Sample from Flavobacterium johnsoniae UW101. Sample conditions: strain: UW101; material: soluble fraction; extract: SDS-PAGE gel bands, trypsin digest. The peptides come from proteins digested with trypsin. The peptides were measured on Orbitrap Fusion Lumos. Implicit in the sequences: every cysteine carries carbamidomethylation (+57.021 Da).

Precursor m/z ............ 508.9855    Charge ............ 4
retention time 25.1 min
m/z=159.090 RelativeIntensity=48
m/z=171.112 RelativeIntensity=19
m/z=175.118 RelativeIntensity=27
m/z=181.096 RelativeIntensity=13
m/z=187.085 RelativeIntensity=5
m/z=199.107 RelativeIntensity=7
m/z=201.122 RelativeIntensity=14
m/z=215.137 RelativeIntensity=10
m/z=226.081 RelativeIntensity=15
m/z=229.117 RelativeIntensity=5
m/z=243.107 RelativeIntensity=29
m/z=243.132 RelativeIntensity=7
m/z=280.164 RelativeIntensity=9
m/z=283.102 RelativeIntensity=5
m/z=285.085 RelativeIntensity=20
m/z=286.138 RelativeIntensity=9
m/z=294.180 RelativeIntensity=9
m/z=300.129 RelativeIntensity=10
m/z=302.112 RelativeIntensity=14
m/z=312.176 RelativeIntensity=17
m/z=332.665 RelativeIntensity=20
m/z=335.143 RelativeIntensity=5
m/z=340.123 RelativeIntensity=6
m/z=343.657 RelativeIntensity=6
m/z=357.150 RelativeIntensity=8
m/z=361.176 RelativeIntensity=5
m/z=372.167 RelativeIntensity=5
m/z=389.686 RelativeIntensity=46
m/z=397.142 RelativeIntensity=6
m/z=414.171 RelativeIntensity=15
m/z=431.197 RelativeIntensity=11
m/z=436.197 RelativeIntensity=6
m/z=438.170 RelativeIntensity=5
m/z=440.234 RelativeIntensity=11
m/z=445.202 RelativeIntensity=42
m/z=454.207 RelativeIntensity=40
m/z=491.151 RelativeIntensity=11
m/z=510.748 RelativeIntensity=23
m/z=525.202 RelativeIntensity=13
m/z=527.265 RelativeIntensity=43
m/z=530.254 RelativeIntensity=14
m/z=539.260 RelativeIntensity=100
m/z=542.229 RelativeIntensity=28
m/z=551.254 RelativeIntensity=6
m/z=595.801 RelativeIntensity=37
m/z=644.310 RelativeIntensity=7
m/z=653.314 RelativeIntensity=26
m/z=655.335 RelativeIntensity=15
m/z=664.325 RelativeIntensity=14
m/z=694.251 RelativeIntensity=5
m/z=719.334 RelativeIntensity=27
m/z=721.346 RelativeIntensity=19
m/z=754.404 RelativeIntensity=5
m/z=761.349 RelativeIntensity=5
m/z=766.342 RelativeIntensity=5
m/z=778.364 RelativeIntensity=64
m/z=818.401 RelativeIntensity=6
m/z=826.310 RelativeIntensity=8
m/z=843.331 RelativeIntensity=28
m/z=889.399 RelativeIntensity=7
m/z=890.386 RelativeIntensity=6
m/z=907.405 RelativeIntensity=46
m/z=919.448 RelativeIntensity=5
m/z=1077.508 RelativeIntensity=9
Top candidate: NQNGQWDLGLEGGHSQHR (confidence 0.99)
Precursor error: -6.4 ppm; Share of listed intensity explained: 83%; Bonds covered: 16 of 17; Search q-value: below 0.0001; From protein: L-aspartate oxidase (Fjoh_4056, A5FCK2); Location: 106-123; Measured neutral mass: 2031.913 Da
Peak labels:
m/z=159.090 RelativeIntensity=48 id=immonium W
m/z=171.112 RelativeIntensity=19 id=internal LG
m/z=175.118 RelativeIntensity=27 id=y1+
m/z=181.096 RelativeIntensity=13 id=?
m/z=187.085 RelativeIntensity=5 id=?
m/z=199.107 RelativeIntensity=7 id=?
m/z=201.122 RelativeIntensity=14 id=internal DL-CO
m/z=215.137 RelativeIntensity=10 id=internal LE-CO
m/z=226.081 RelativeIntensity=15 id=b2-NH3+
m/z=229.117 RelativeIntensity=5 id=internal DL
m/z=243.107 RelativeIntensity=29 id=b2+
m/z=243.132 RelativeIntensity=7 id=internal LE
m/z=280.164 RelativeIntensity=9 id=?
m/z=283.102 RelativeIntensity=5 id=?
m/z=285.085 RelativeIntensity=20 id=?
m/z=286.138 RelativeIntensity=9 id=internal DLG
m/z=294.180 RelativeIntensity=9 id=?
m/z=300.129 RelativeIntensity=10 id=internal QNG
m/z=302.112 RelativeIntensity=14 id=internal WD
m/z=312.176 RelativeIntensity=17 id=y2+
m/z=332.665 RelativeIntensity=20 id=y5++
m/z=335.143 RelativeIntensity=5 id=?
m/z=340.123 RelativeIntensity=6 id=b3-NH3+
m/z=343.657 RelativeIntensity=6 id=?
m/z=357.150 RelativeIntensity=8 id=b3+
m/z=361.176 RelativeIntensity=5 id=y6++
m/z=372.167 RelativeIntensity=5 id=internal GQW
m/z=389.686 RelativeIntensity=46 id=y7++
m/z=397.142 RelativeIntensity=6 id=b4-NH3+
m/z=414.171 RelativeIntensity=15 id=b4+
m/z=431.197 RelativeIntensity=11 id=?
m/z=436.197 RelativeIntensity=6 id=?
m/z=438.170 RelativeIntensity=5 id=?
m/z=440.234 RelativeIntensity=11 id=y3+
m/z=445.202 RelativeIntensity=42 id=y8-H2O++
m/z=454.207 RelativeIntensity=40 id=y8++
m/z=491.151 RelativeIntensity=11 id=?
m/z=510.748 RelativeIntensity=23 id=y9++
m/z=525.202 RelativeIntensity=13 id=b5-NH3+
m/z=527.265 RelativeIntensity=43 id=y4+
m/z=530.254 RelativeIntensity=14 id=y10-H2O++
m/z=539.260 RelativeIntensity=100 id=y10++
m/z=542.229 RelativeIntensity=28 id=b5+
m/z=551.254 RelativeIntensity=6 id=?
m/z=595.801 RelativeIntensity=37 id=y11++
m/z=644.310 RelativeIntensity=7 id=y12-H2O++
m/z=653.314 RelativeIntensity=26 id=y12++
m/z=655.335 RelativeIntensity=15 id=?
m/z=664.325 RelativeIntensity=14 id=y5+
m/z=694.251 RelativeIntensity=5 id=?
m/z=719.334 RelativeIntensity=27 id=?
m/z=721.346 RelativeIntensity=19 id=y6+
m/z=754.404 RelativeIntensity=5 id=?
m/z=761.349 RelativeIntensity=5 id=?
m/z=766.342 RelativeIntensity=5 id=?
m/z=778.364 RelativeIntensity=64 id=y7+
m/z=818.401 RelativeIntensity=6 id=?
m/z=826.310 RelativeIntensity=8 id=b7-NH3+
m/z=843.331 RelativeIntensity=28 id=b7+
m/z=889.399 RelativeIntensity=7 id=y8-H2O+
m/z=890.386 RelativeIntensity=6 id=y8-NH3+
m/z=907.405 RelativeIntensity=46 id=y8+
m/z=919.448 RelativeIntensity=5 id=?
m/z=1077.508 RelativeIntensity=9 id=y10+